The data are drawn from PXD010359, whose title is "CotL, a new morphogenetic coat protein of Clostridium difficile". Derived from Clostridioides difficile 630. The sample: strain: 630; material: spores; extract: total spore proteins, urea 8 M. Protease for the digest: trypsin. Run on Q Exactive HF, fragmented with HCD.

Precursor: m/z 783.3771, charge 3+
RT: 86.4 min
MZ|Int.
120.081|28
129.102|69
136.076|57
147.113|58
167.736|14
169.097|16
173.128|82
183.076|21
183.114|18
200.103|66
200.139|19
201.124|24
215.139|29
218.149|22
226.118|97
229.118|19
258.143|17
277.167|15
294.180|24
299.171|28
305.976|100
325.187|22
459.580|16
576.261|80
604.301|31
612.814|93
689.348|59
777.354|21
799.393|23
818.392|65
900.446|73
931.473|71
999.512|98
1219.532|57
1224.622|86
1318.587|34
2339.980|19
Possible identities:
#1 SIEYFHPETDVVIELGGEDAK	90%
Molecular formula: C105H158N24O37
Theoretical neutral mass: 2347.1220 Da
Precursor mass error: -5.3 ppm
Bonds covered: 10 of 20
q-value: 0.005
From protein: CoA enzyme activase (CD630_17690, Q186X9)
Taxon: Clostridioides difficile
Stretches of unproven order: S1-I2, E3-H6, P7-D10, G16-D19
Peak annotations: {"173.13": "a2", "576.26": "y6", "931.47": "y9", "129.10": "y1-H2O", "818.39": "y8", "689.35": "y7", "147.11": "y1", "1219.53": "b10", "136.08": "Y immonium", "1318.59": "b11", "120.08": "F immonium", "201.12": "b2", "218.15": "y2", "777.35": "b6", "200.14": "y2-H2O", "183.11": "b2-H2O"}